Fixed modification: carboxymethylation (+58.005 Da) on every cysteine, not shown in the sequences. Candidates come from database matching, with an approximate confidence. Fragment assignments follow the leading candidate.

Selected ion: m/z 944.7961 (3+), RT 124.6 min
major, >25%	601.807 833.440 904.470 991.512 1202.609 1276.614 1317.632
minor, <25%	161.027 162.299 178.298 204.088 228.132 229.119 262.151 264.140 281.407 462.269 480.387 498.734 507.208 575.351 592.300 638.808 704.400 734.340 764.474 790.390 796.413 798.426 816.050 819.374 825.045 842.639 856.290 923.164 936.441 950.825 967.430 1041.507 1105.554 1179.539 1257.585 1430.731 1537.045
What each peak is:
1202.609 → y11
601.807 → y11++
1317.632 → y12
991.512 → y9
833.440 → y7
904.470 → y8
1105.554 → y10
462.269 → y4
704.400 → y6
262.151 → y2
507.208 → b4
734.340 → b6
575.351 → y5
229.119 → b2
1430.731 → y13
ID: LDDYLNTPLLDEIDPNSAEELTVSR
ID confidence: 99%
Also possible: -
Modifications: none; Theoretical neutral mass: 2831.3713 Da; Mass error: -1.7 ppm; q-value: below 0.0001; Protein match: Chloride intracellular channel protein (CLIC2, A0A8W4FPB8); Position in protein: 174-198; Protein's organism: Sus scrofa

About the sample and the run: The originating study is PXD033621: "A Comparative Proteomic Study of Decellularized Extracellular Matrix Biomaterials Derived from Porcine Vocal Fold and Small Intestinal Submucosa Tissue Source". Source species: Sus scrofa. Sample conditions: material: vocal fold; treatment: decellularized. Proteins were proteolysed with trypsin. The spectra were recorded on Orbitrap Fusion.